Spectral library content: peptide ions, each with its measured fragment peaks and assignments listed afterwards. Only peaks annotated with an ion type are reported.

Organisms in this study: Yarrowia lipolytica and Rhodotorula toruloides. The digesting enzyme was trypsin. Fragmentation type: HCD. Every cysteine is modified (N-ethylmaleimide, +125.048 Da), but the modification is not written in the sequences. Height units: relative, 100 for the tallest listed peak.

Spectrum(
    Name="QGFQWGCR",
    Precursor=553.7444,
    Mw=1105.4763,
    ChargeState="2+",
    mass_to_charge=[120.080, 158.092, 159.091, 168.076, 169.060, 175.119, 186.087, 276.135, 315.143, 316.128, 333.155, 387.671, 403.175, 443.201, 444.187, 452.691, 460.196, 544.739, 630.268, 646.275, 757.306, 774.332, 921.398, 978.419],
    rel_int=[20, 2, 2, 6, 2, 5, 4, 6, 3, 7, 13, 2, 4, 3, 9, 3, 37, 100, 4, 43, 14, 16, 14, 10],
    assignment=["F immonium", "a2", "W immonium", "b2-H2O", "b2-NH3", "y1", "b2", "int(FQ)", "b3-H2O", "b3-NH3", "b3", "y5 2+", "y2", "b4-H2O", "b4-NH3", "y6-NH3 2+", "y3", "p-H2O 2+", "b5-NH3", "y4", "y5-NH3", "y5", "y6", "y7"]
)
Match confidence: very high, 99%

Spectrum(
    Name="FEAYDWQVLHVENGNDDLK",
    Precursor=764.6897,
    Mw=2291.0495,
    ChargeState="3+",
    mass_to_charge=[120.080, 129.102, 136.075, 147.112, 159.091, 249.123, 260.197, 277.118, 315.145, 348.155, 350.134, 375.225, 430.175, 529.240, 570.770, 627.310, 661.318, 676.844, 732.359, 740.872, 775.358, 833.912, 882.912, 891.424, 904.399, 972.957, 999.960, 1003.468, 1008.474, 1063.990, 1072.997, 1140.524, 1253.607, 1352.673],
    rel_int=[33, 2, 4, 4, 3, 45, 13, 45, 3, 17, 3, 3, 2, 2, 4, 3, 3, 6, 4, 8, 5, 27, 3, 38, 11, 43, 5, 11, 100, 6, 13, 20, 13, 6],
    assignment=["F immonium", "y1-H2O", "Y immonium", "y1", "W immonium", "a2", "y2", "b2", "int(WQ)", "b3", "int(AYD)", "y3", "int(DWQ)", "int(DWQV)", "y10 2+", "y11 2+", "y6", "y12 2+", "y13-NH3 2+", "y13 2+", "y7", "y14 2+", "y15-NH3 2+", "y15 2+", "y8", "y16 2+", "y17-NH3 2+", "y9", "y17 2+", "y18-H2O 2+", "y18 2+", "y10", "y11", "y12"]
)
Match confidence: very high, 99%

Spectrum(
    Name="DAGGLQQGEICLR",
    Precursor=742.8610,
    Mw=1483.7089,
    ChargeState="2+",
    mass_to_charge=[175.118, 187.070, 257.124, 288.201, 301.113, 414.198, 516.258, 527.259, 621.323, 629.351, 670.320, 733.856, 815.400, 925.467, 926.431, 943.461, 1054.482, 1071.514],
    rel_int=[21, 14, 9, 14, 52, 28, 27, 17, 25, 23, 13, 21, 88, 13, 20, 91, 58, 100],
    assignment=["y1", "b2", "int(QQ)", "y2", "b4", "b5", "y3", "y8-H2O 2+", "y10 2+", "y4", "b7", "p-H2O 2+", "y6", "y7-H2O", "y7-NH3", "y7", "y8-NH3", "y8"]
)
Match confidence: very high, 99%

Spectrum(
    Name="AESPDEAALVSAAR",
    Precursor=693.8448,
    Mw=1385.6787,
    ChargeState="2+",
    mass_to_charge=[173.091, 175.116, 185.092, 201.085, 213.085, 282.107, 288.117, 300.120, 317.190, 342.129, 404.223, 413.165, 429.161, 484.202, 500.198, 503.292, 550.289, 584.800, 593.805, 616.375, 629.245, 682.264, 687.413, 700.279, 758.450, 887.489, 1002.518, 1099.572, 1186.603],
    rel_int=[14, 8, 6, 29, 12, 11, 17, 7, 6, 13, 35, 12, 7, 8, 8, 38, 100, 20, 59, 44, 6, 7, 53, 6, 45, 25, 29, 61, 30],
    assignment=["a2", "y1", "int(SP)", "b2", "int(PD)", "int(SPD-H2O)", "b3", "int(SPD)", "y3", "int(PDE)", "y4", "int(PDEA)", "int(ESPD)", "int(PDEAA)", "b5", "y5", "y11 2+", "y12-H2O 2+", "y12 2+", "y6", "b6", "b7-H2O", "y7", "b7", "y8", "y9", "y10", "y11", "y12"]
)
Match confidence: very high, 99%